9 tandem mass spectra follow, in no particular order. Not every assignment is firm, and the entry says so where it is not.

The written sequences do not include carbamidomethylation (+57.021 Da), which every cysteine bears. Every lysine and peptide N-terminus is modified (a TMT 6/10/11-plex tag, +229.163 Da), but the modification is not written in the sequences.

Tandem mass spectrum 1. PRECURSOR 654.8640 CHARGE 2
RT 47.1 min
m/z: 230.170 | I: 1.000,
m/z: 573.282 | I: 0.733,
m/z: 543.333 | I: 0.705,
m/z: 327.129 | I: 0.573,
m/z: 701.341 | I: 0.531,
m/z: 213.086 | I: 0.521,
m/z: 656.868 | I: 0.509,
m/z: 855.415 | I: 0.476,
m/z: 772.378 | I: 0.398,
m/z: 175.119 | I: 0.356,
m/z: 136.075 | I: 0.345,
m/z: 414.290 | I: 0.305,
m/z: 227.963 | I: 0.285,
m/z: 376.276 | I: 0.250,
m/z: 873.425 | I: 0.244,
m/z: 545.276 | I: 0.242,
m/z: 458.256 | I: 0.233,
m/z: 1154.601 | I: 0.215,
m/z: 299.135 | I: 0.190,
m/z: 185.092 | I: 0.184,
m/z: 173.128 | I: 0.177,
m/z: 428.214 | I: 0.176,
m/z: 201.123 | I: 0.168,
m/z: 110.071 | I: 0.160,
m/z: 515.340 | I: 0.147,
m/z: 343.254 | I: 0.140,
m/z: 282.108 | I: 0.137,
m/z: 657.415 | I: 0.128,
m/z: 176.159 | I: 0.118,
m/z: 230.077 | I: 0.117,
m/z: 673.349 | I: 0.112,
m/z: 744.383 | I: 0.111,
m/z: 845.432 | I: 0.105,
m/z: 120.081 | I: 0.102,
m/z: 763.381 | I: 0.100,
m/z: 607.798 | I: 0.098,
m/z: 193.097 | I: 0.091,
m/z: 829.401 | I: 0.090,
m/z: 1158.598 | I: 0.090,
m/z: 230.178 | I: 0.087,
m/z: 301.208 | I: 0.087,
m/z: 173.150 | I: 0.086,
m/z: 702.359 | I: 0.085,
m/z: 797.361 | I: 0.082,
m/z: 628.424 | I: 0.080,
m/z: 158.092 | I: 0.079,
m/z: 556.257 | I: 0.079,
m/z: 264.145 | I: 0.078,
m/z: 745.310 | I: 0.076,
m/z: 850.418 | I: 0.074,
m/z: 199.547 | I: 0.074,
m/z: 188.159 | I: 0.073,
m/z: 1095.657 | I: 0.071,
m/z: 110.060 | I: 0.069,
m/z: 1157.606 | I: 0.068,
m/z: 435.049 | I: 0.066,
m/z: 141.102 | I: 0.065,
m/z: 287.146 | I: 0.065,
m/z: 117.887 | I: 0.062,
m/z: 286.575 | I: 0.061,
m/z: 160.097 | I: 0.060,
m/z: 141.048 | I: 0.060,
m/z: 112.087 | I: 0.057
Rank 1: none found
Observed mass: 1307.713 Da

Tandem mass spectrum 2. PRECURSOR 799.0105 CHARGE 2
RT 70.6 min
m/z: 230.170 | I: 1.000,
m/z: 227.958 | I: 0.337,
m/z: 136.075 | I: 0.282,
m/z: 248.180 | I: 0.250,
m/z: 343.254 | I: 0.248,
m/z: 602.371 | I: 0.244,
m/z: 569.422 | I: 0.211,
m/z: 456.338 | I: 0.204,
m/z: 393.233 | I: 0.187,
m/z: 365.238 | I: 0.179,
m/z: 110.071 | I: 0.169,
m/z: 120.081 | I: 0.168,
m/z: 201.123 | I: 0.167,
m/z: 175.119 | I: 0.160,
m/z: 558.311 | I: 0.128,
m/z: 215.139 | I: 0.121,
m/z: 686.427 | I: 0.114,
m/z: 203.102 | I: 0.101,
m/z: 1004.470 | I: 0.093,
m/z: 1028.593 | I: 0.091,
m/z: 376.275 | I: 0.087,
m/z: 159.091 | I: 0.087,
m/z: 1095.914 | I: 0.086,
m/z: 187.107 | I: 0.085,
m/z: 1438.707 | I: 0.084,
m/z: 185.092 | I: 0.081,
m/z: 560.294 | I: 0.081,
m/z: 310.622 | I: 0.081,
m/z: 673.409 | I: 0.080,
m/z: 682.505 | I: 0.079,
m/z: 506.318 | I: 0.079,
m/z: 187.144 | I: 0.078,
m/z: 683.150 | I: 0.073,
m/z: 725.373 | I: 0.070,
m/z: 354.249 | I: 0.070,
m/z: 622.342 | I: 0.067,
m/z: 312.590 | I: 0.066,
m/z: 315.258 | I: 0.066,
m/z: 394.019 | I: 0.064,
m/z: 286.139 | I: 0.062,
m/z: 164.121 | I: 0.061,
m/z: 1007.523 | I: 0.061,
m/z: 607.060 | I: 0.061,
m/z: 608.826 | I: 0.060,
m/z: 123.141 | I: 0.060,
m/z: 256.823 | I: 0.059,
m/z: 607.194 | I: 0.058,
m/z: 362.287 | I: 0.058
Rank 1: ILLIQNAPEK
Certainty: strong, 90%
Chemical formula: C68[13C]8H131N15[15N]2O19
Calculated monoisotopic mass: 1596.0016 Da
Observed mass: 1596.006 Da
Order taken from the database: Q5-N6, P8-E9
Ions assigned: {"230.17": "intact tag", "315.26": "a1", "343.25": "b1", "376.28": "y1", "456.34": "b2", "569.42": "b3", "602.37": "y3", "673.41": "y4", "682.51": "b4", "1028.59": "y7"}

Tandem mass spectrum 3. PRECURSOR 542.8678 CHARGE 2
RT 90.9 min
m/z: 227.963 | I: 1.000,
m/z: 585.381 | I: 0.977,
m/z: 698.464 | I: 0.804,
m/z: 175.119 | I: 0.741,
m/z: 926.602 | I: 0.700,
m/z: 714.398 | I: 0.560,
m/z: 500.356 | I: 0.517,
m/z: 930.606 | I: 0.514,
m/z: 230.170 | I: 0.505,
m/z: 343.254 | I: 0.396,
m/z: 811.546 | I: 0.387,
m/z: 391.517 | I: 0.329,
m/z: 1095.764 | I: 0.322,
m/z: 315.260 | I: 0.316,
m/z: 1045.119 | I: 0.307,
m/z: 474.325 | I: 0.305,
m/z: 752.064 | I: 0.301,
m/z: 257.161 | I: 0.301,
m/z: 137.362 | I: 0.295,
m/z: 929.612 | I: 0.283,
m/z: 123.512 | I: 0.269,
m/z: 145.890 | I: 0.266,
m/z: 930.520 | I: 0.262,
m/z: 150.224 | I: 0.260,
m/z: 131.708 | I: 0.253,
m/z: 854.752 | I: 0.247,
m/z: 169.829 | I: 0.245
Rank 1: LIELLVR
Certainty: moderate, 80%
Observed mass: 1083.721 Da
Ions assigned: {"175.12": "y1", "230.17": "intact tag", "257.16": "y2-NH3", "315.26": "a1", "343.25": "b1", "500.36": "y4", "585.38": "b3", "698.46": "b4", "811.55": "b5"}

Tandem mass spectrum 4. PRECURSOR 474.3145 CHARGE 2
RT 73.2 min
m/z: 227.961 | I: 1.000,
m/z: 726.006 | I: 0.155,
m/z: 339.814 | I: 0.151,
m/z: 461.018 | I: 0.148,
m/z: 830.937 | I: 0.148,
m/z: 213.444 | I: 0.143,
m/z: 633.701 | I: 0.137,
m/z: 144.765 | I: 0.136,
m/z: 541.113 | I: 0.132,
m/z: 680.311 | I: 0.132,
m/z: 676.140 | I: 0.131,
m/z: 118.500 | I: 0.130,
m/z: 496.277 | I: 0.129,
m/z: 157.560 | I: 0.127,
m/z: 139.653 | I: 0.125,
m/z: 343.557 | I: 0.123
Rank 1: unassigned
Observed mass: 946.614 Da

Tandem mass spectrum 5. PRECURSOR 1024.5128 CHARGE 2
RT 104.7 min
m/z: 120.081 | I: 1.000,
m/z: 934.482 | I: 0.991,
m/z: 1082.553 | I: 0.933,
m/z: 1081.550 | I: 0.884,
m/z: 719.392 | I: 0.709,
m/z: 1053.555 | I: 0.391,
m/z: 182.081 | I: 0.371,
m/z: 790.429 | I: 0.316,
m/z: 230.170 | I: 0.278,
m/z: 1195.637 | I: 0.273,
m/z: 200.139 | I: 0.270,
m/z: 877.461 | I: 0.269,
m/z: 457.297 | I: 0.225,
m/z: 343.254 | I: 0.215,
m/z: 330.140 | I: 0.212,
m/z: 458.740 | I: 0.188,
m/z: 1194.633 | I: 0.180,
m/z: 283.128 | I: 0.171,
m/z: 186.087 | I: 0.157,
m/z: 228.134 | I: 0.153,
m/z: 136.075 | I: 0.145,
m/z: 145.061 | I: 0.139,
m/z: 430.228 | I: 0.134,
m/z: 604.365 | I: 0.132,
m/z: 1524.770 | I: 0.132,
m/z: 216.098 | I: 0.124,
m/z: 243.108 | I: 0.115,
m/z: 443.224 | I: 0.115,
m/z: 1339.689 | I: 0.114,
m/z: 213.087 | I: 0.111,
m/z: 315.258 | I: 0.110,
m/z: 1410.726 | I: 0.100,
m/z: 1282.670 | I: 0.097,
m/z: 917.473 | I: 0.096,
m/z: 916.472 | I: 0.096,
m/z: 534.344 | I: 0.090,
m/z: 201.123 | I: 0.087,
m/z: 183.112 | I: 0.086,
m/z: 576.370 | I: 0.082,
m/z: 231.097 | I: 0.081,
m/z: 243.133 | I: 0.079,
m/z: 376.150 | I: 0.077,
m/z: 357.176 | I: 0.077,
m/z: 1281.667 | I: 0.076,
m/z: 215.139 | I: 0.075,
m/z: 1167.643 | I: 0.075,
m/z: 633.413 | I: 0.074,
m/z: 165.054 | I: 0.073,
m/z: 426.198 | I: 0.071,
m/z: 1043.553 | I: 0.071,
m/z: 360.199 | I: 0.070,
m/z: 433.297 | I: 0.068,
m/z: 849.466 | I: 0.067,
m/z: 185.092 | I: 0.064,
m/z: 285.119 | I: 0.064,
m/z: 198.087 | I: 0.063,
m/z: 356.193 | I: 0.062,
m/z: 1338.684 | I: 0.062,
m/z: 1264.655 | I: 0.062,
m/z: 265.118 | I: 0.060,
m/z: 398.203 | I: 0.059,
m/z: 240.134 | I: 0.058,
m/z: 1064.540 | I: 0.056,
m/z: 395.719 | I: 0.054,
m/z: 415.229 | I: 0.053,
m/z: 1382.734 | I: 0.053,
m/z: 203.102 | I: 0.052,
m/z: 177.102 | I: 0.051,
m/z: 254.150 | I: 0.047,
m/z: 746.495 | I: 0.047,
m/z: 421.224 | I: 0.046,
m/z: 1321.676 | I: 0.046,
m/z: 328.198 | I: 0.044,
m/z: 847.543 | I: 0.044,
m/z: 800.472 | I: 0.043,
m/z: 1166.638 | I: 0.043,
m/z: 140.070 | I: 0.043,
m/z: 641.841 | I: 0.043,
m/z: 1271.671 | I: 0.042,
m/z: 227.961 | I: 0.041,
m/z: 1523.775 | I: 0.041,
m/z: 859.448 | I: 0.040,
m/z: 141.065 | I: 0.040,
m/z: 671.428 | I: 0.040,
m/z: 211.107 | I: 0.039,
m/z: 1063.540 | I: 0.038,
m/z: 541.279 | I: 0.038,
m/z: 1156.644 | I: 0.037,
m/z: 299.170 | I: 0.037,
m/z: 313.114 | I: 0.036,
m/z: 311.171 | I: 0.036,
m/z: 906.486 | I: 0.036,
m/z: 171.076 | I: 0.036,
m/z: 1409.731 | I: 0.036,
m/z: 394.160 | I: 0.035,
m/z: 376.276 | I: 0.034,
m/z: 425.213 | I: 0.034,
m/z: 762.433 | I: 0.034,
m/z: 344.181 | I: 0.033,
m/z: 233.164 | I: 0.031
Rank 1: none found
Observed mass: 2047.011 Da

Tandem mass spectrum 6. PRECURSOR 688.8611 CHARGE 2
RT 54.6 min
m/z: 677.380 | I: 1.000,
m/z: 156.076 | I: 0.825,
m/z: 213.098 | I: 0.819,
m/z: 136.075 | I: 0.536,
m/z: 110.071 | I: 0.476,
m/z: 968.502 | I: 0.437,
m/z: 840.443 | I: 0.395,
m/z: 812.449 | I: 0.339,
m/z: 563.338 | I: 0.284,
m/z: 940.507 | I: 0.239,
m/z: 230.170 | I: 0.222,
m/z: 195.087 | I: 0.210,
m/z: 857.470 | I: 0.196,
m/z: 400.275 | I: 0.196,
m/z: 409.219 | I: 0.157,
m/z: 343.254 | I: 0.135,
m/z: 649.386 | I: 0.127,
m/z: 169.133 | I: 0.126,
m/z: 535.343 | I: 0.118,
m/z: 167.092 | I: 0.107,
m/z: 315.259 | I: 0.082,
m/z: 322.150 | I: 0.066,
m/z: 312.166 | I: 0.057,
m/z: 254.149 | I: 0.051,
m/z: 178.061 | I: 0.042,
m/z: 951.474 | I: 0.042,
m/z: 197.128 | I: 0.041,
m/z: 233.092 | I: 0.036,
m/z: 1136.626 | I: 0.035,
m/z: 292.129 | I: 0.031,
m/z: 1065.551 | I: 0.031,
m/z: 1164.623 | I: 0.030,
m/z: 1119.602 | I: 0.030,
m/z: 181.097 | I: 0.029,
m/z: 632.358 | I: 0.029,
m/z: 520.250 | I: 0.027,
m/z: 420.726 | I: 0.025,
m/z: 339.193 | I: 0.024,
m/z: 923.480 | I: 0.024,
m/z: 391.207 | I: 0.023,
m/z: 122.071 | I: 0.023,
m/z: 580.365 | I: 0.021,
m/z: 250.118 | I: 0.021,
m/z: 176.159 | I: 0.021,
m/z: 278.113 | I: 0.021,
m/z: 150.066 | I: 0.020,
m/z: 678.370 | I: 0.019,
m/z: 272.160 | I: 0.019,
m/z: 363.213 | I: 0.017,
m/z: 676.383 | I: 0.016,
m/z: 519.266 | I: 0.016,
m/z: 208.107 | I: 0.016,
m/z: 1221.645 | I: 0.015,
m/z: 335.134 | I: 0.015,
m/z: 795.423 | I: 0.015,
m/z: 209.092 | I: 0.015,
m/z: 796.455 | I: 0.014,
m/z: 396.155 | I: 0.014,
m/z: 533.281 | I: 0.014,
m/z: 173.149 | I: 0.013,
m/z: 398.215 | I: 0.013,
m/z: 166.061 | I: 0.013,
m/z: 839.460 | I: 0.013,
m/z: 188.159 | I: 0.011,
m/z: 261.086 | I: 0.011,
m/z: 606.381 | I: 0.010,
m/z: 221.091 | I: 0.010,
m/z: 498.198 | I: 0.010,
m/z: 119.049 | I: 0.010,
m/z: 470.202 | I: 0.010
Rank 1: unknown
Observed mass: 1375.708 Da

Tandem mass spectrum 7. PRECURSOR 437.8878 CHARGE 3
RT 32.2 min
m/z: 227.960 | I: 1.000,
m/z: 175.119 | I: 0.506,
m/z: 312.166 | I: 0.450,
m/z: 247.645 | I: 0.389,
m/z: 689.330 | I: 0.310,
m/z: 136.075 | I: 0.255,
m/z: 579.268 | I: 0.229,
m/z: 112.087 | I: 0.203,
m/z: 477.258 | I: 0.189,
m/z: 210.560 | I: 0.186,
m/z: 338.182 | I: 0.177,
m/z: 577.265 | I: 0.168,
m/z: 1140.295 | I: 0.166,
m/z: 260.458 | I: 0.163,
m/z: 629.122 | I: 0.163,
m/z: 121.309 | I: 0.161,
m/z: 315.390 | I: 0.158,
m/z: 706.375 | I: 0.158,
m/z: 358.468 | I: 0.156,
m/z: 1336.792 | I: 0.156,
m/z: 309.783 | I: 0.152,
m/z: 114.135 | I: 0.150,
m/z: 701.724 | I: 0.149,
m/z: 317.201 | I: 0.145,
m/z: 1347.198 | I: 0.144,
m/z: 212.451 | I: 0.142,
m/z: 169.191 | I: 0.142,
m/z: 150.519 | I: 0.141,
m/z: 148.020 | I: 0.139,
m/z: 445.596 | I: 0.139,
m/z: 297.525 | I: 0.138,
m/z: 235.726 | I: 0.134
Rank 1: SEQDEYRR
Certainty: moderate, 65%
Observed mass: 1310.642 Da
Ions assigned: {"112.09": "imm R-NH3", "136.08": "imm Y", "175.12": "y1", "247.65": "y3++", "312.17": "y4++", "317.20": "b1", "477.26": "y3-NH3", "689.33": "b4"}

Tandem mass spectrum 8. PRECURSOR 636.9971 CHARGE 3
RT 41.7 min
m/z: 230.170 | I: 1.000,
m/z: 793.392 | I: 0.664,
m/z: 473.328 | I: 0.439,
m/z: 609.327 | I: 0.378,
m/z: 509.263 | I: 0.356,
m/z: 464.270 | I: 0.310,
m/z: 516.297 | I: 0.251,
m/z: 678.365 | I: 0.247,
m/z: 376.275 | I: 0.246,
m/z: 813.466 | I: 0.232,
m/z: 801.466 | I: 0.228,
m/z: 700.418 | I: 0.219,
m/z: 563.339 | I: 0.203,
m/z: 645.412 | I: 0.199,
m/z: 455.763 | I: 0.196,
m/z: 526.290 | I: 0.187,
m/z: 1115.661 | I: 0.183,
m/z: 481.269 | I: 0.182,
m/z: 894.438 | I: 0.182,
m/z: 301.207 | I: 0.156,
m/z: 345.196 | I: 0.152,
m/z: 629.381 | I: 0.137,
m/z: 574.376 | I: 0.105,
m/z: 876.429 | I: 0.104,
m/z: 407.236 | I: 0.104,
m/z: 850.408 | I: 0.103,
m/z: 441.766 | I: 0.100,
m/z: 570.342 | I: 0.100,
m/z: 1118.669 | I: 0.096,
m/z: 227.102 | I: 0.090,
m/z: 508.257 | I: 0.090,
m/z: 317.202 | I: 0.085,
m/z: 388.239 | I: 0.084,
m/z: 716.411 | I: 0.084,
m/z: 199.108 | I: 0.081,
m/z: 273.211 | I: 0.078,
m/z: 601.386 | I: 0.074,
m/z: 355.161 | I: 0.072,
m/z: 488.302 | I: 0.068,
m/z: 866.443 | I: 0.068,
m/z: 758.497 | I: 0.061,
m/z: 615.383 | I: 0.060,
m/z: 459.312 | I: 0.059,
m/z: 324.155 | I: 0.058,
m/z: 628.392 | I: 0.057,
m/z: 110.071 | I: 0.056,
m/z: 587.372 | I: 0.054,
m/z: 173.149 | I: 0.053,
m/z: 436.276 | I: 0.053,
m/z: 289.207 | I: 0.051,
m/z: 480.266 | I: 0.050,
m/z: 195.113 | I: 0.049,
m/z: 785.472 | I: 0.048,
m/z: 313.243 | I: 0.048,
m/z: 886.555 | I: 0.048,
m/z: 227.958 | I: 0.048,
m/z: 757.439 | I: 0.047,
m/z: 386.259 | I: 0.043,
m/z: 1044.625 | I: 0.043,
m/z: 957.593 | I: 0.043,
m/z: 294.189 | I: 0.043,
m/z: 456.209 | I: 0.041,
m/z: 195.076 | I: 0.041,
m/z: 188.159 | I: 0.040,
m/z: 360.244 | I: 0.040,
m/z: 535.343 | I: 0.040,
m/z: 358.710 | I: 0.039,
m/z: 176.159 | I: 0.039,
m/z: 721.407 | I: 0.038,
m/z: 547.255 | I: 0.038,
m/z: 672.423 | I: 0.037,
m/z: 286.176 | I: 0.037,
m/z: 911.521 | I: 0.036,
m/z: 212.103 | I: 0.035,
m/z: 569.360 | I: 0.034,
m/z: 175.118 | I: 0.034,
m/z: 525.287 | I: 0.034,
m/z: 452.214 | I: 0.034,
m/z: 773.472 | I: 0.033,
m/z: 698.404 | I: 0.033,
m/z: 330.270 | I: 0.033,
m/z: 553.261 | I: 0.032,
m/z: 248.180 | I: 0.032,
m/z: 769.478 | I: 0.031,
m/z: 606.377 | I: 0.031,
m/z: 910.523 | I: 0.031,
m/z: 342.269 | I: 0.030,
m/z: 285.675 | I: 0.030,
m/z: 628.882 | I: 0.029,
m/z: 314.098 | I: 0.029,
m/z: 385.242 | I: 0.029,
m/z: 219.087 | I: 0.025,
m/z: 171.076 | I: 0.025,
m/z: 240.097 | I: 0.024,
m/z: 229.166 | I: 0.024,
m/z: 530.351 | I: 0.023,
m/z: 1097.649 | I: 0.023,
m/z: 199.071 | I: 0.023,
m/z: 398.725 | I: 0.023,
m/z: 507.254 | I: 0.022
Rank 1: unidentified
Observed mass: 1907.969 Da

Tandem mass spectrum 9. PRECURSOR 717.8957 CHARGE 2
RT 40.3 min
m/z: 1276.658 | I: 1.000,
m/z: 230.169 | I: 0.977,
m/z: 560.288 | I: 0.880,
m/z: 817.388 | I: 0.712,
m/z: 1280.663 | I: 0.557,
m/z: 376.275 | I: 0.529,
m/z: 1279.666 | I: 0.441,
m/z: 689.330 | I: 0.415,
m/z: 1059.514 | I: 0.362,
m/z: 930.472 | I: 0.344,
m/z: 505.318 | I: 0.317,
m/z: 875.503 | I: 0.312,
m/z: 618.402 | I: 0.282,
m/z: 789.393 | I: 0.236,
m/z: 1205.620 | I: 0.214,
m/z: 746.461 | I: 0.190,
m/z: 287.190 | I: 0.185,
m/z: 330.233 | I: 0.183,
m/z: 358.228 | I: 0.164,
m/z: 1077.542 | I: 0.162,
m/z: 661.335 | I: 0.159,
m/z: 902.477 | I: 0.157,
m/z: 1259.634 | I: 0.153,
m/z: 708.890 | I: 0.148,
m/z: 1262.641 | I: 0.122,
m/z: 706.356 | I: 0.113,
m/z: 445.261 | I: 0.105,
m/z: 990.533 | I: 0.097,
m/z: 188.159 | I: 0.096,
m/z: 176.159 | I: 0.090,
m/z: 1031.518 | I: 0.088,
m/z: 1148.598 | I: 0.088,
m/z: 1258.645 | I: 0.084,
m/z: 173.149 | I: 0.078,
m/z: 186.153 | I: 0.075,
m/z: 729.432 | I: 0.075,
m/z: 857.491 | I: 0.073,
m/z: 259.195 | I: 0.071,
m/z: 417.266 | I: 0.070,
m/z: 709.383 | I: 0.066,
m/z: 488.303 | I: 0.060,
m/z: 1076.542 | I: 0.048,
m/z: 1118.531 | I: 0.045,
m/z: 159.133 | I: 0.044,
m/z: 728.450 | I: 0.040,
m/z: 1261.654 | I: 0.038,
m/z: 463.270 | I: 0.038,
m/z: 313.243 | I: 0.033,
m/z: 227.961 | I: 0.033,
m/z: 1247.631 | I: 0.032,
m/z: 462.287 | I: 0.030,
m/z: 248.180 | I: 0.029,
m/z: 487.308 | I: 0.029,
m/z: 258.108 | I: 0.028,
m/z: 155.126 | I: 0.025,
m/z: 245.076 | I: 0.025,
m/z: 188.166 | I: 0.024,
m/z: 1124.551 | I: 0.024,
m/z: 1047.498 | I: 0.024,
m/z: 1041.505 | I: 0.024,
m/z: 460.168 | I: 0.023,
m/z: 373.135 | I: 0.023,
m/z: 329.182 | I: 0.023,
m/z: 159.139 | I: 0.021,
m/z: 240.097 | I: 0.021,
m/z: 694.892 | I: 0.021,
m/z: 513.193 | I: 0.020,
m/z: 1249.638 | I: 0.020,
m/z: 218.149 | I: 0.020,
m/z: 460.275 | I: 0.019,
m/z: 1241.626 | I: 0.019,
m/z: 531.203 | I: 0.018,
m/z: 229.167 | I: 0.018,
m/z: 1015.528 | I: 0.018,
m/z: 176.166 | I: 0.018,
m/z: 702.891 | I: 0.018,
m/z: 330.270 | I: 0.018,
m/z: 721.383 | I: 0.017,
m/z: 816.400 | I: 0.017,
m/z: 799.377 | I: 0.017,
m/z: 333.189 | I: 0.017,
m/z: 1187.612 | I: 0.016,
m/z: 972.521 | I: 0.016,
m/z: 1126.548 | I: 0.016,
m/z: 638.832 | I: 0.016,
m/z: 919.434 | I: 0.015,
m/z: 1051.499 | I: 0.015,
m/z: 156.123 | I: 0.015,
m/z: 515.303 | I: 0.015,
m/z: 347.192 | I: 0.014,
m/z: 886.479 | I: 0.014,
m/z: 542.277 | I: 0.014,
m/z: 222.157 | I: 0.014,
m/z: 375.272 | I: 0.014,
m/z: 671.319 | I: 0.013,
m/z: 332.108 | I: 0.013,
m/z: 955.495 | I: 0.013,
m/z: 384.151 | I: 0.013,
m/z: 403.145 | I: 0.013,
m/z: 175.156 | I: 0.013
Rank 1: unassigned
Observed mass: 1433.777 Da

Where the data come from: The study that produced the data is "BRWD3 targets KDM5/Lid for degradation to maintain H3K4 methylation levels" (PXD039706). Source organism: Drosophila melanogaster. Sample details: material: embryos; time: 18-24 h after egg laying; extract: anti-HA immunoprecipitation; mixed conditions: BRWD3-HA IP and Oregon-R control IP, 3 replicates each. Cleavage enzyme: trypsin. How were the spectra acquired? On Orbitrap Fusion, using HCD.